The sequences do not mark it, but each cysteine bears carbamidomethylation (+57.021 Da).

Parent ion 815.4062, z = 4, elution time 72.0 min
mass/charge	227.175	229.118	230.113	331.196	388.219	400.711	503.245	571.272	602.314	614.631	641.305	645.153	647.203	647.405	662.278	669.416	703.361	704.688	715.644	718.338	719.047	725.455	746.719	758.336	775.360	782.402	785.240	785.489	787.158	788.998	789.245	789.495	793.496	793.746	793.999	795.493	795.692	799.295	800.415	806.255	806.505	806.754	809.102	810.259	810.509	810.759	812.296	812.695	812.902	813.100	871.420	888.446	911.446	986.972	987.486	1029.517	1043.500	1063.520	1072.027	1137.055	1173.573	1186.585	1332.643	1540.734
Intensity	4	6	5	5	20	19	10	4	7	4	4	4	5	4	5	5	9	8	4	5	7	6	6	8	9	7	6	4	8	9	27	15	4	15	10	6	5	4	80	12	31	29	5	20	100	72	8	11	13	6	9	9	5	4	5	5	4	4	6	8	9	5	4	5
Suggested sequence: ILDDNFGIVEGLMTTVHAMTATQPTVDGPSK (0.99)
PTMs: none
Intensity explained: 33%
Source protein: Glyceraldehyde-3-phosphate dehydrogenase 1 (gap1, P49433)
Organism: Synechocystis sp.
Observed mass: 3257.596 Da
Order taken from the database: D3-N5, V9-E10, T14-V16, H17-A18, M19-A21, T22-Q23, P29-K31
Peak identities:
| m/z | ion |
|---|---|
| 227.175 | b2 |
| 331.196 | y3 |
| 388.219 | y4 |
| 400.711 | y8^2+ |
| 503.245 | y5 |
| 571.272 | b5 |
| 602.314 | y6 |
| 614.631 | y18^3+ |
| 703.361 | y7 |
| 718.338 | b6 |
| 758.336 | b7-NH3 |
| 775.360 | b7 |
| 782.402 | y8-H2O |
| 800.415 | y8 |
| 871.420 | b8-NH3 |
| 888.446 | b8 |
| 911.446 | y9-NH3 |
| 986.972 | y19^2+ |
| 1029.517 | y10 |
| 1063.520 | y21-NH3^2+ |
| 1072.027 | y21^2+ |
| 1173.573 | b11 |
| 1332.643 | y13 |
| 1540.734 | y15 |

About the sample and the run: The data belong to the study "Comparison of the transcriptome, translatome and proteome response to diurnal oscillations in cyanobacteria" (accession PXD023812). The sample derives from Synechocystis sp. PCC 6803 substr. GT-I. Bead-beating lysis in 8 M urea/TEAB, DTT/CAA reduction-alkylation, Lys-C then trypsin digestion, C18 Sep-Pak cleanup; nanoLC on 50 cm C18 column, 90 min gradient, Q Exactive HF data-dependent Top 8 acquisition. Sample conditions: strain: PCC 6803 substrain GT-I; material: cells; medium: BG-11; setting: turbidostat photobioreactor, artificial day-night light regime, 7% CO2. Cleaved with trypsin. Mass spectrometer: Q Exactive HF. Fragmentation method: HCD.